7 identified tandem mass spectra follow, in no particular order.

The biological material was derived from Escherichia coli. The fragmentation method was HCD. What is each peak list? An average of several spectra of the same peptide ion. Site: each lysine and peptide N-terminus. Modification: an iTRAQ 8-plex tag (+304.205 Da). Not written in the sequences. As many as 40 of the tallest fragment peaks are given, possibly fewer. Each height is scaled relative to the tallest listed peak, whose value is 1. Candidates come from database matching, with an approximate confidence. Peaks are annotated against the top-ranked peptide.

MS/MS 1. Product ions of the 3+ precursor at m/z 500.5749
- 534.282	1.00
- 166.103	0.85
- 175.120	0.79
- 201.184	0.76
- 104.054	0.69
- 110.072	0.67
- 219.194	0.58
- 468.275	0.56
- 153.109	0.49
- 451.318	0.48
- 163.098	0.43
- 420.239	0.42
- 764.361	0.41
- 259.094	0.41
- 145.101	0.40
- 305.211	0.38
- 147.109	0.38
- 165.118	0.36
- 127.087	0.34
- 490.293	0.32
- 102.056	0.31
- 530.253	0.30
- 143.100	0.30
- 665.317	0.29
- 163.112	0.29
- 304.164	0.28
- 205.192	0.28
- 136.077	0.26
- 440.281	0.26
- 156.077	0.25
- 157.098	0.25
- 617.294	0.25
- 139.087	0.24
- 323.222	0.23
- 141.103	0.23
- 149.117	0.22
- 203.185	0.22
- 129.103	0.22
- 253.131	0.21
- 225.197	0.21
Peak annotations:
y1 175.120
y2 304.164
y4 530.253
y5 617.294
y6 764.361
b1 420.239
b2 534.282
b3 665.317
E immonium 102.056
M immonium 104.054
cleaved tag 305.211
Candidates:
  DNMAFSPEER	0.99
Chemical formula: C56[13C]7H98N17[15N]O22S | Calculated monoisotopic mass: 1498.7029 Da | From protein: Protein translocase subunit SecA (secA, P10408)

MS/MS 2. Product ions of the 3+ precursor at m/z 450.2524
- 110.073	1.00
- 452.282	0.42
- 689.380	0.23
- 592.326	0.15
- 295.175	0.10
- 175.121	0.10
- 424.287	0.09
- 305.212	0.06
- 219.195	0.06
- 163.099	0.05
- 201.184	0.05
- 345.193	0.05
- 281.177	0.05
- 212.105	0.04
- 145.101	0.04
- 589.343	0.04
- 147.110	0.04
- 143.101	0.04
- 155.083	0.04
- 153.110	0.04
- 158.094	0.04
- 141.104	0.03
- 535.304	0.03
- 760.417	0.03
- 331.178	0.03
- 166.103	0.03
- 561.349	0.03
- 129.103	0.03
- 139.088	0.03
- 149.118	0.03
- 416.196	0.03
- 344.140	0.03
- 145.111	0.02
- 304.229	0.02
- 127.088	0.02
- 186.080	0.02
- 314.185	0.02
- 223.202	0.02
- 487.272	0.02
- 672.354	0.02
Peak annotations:
y1 175.121
y5 535.304
y6 592.326
y7 689.380
y7++ 345.193
y8 760.417
b1 452.282
b2 589.343
b2++ 295.175
y1-NH3 158.094
y3-NH3 314.185
y7-NH3 672.354
a1 424.287
a2 561.349
PG-CO internal 127.088
PG internal 155.083
PGG internal 212.105
PGGFG internal 416.196
H immonium 110.073
cleaved tag 305.212
Candidates:
  FHAPGGFGVR	0.99
Chemical formula: C56[13C]7H93N18[15N]O14 | Calculated monoisotopic mass: 1347.7355 Da | From protein: Biotin carboxylase (accC, P24182)

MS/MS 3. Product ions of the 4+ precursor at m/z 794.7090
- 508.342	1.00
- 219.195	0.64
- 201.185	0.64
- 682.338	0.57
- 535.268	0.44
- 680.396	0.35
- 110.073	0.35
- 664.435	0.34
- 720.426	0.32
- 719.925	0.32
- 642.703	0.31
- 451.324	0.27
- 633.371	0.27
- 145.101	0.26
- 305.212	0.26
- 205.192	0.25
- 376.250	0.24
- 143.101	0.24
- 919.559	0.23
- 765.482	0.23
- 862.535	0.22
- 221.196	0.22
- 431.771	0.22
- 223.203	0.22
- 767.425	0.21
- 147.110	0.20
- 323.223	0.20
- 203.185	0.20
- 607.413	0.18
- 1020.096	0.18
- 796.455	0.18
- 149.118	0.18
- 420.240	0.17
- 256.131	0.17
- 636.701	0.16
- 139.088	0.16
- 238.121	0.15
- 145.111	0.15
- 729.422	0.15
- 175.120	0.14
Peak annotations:
y1 451.324
y2 508.342
y3 607.413
y4 664.435
y5 765.482
y6 862.535
y6++ 431.771
y7 919.559
b1 376.250
b8++ 719.925
b13+++ 642.703
b14++ 1020.096
b14+++ 680.396
b15+++ 729.422
GPT-H2O internal 238.121
GPT internal 256.131
H immonium 110.073
cleaved tag 305.212
b8++ isotope 720.426
Candidates:
  AGLGHEHKPVGSFLFAGPTGVGK	0.99
Chemical formula: C125[13C]21H231N38[15N]3O37 | Calculated monoisotopic mass: 3174.8070 Da | From protein: ATP-dependent Clp protease ATP-binding subunit ClpA (clpA, P0ABH9)

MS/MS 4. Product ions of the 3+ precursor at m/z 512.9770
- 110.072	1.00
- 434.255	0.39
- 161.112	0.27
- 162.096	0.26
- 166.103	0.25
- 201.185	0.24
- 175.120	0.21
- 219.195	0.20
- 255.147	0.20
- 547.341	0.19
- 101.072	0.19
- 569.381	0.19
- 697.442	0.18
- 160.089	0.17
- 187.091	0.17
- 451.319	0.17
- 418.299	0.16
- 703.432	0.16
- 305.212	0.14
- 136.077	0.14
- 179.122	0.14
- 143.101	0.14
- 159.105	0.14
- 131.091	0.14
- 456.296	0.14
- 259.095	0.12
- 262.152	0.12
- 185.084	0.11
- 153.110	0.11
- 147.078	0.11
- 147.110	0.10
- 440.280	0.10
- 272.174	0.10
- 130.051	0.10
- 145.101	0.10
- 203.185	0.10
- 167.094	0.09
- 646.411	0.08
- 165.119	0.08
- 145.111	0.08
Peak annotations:
y1 175.120
y2 272.174
y4 456.296
y5 569.381
y6 697.442
b1 434.255
b2 547.341
b3 646.411
b4 703.432
y2-NH3 255.147
Q immonium 101.072
H immonium 110.072
cleaved tag 305.212
Candidates:
  ELVGHQLALPR	0.99
Chemical formula: C62[13C]7H117N20[15N]O18 | Calculated monoisotopic mass: 1535.9091 Da | From protein: Probable cyclic di-GMP phosphodiesterase PdeK (pdeK, P37649)

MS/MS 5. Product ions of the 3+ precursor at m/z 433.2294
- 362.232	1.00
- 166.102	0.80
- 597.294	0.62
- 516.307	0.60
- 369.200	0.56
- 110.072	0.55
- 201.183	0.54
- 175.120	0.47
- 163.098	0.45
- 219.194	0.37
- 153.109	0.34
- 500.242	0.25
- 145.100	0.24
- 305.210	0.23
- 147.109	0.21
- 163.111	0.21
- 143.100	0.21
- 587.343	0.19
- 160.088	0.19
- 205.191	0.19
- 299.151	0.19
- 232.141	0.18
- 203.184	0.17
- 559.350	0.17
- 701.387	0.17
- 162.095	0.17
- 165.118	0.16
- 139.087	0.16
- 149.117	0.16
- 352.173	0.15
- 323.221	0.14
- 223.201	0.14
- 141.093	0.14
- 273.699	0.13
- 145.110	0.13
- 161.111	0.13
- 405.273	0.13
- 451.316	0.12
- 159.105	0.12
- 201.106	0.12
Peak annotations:
y1 175.120
y2 232.141
y3 369.200
y4 500.242
y5 597.294
y5++ 299.151
b1 362.232
b3 516.307
b4 587.343
b5 701.387
y3-NH3 352.173
a4 559.350
H immonium 110.072
cleaved tag 305.210
Candidates:
  GPGANPMHGR	0.99
Chemical formula: C47[13C]7H88N19[15N]O15S | Calculated monoisotopic mass: 1296.6664 Da | From protein: Formate acetyltransferase 1 (pflB, P09373)

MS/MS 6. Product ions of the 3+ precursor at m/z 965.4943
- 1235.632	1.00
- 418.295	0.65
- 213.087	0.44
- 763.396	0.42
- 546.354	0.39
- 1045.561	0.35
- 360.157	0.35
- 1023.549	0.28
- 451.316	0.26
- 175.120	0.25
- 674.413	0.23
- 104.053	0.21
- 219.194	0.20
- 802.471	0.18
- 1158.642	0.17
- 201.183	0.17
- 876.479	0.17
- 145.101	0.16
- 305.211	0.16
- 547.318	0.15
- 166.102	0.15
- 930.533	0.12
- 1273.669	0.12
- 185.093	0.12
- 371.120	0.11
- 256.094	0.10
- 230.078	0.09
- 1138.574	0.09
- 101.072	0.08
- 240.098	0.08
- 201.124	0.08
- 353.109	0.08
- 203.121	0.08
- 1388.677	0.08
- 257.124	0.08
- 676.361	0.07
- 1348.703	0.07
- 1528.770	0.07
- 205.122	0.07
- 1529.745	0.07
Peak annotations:
y1 175.120
y5 547.318
y6 676.361
y7 763.396
y8 876.479
y9 1023.549
y10 1138.574
y11 1235.632
y12 1348.703
b1 418.295
b2 546.354
b3 674.413
b4 802.471
b5 930.533
b6 1045.561
b7 1158.642
b8 1273.669
b9 1388.677
b11-H2O 1528.770
b11-NH3 1529.745
PD-CO internal 185.093
IS internal 201.124
PD internal 213.087
QQ internal 257.124
PDF internal 360.157
Q immonium 101.072
cleaved tag 305.211
Candidates:
  IQQQQDIDN[Deamidated]GTLPDFISETASIR	0.99
Chemical formula: C117[13C]7H200N33[15N]O45 | Calculated monoisotopic mass: 2893.4612 Da | From protein: Malate synthase A (aceB, P08997)

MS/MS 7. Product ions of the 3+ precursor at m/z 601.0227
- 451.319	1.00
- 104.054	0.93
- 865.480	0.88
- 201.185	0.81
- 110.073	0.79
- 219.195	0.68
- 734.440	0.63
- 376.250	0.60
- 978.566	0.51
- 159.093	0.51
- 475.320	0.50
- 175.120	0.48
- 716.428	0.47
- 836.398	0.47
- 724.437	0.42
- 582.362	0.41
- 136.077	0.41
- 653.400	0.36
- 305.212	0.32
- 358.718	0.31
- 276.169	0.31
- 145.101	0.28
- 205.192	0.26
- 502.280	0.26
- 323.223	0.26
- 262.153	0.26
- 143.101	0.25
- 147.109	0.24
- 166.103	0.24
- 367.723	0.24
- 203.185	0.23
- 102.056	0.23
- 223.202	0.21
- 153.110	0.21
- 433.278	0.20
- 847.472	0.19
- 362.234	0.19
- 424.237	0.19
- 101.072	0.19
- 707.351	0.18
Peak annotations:
y1 451.319
y2 582.362
y3 653.400
y4 724.437
b1 376.250
b2 475.320
b5 734.440
b6 865.480
b7 978.566
b5-H2O 716.428
b6-H2O 847.472
M immonium 104.054
cleaved tag 305.212
Candidates:
  AVTGTMLVAAMK	0.99
Chemical formula: C65[13C]14H141N19[15N]2O21S2 | Calculated monoisotopic mass: 1800.0463 Da | From protein: Argininosuccinate synthase (argG, P0A6E4)